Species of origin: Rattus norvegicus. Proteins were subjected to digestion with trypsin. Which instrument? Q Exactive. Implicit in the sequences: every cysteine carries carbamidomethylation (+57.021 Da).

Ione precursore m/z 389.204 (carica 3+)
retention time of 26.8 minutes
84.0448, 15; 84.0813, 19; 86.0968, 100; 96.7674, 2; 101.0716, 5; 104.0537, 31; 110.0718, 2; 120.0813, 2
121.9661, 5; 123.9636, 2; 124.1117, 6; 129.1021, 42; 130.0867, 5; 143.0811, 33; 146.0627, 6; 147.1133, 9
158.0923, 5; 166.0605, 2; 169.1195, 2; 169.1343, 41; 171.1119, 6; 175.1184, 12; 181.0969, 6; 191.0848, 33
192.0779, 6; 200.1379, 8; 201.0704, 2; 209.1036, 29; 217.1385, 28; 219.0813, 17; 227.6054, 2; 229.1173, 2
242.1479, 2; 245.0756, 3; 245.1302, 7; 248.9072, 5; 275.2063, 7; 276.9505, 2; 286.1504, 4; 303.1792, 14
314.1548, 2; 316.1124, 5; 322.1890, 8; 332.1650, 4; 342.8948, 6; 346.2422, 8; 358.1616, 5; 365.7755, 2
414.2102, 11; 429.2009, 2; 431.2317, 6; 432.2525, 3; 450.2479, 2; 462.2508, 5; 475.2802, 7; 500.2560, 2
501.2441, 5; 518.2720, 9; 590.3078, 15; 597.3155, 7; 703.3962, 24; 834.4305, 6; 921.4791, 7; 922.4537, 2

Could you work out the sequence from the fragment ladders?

From precursor m/z 389.204 and charge 3+, the neutral mass comes to 1164.590 Da.

The y ions, taken from the C-terminus, build up from water plus a proton (19.018):
y1 147.1133: +128.0955 = K
y2 275.2063: +128.0930 = K
y3 346.2422: +71.0359 = A
y4 475.2802: +129.0380 = E
y5 590.3078: +115.0276 = D
y6 703.3962: +113.0884 = L/I
y7 834.4305: +131.0343 = M
y8 921.4791: +87.0486 = S
The last y ion falls 244.12 short of MH+, which corresponds to a gap that could be F + P, or L/I + M

b series read N-terminus first; origin at a proton (1.007):
b2 245.1302: +244.1229 = a gap that could be F + P, or L/I + M
b3 332.1650: +87.0348 = S

These steps get as far as <gap 244.1229>SMLDEAKK, leaving the gaps open. L = Leu or Ile.

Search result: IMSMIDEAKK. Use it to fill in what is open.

Gap 244.1229 -> IM (244.125)
The whole peptide comes to 1164.588 Da, against 1164.590 measured.

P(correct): 99%
Annotated peaks: imm. E-18 at 84.0448; imm. K-17 at 84.0813; imm. L/I at 86.0968; imm. M at 104.0537; y1-18 at 129.1021; y1-17 at 130.0867; y1 at 147.1133; a2 at 217.1385; b2 at 245.1302; y2 at 275.2063; b3-18 at 314.1548; int. DEA at 316.1124; b3 at 332.1650; y3 at 346.2422; int. IDE at 358.1616; y4 at 475.2802; b9-18(2+) at 501.2441; y5 at 590.3078; y6 at 703.3962; y7 at 834.4305; y8 at 921.4791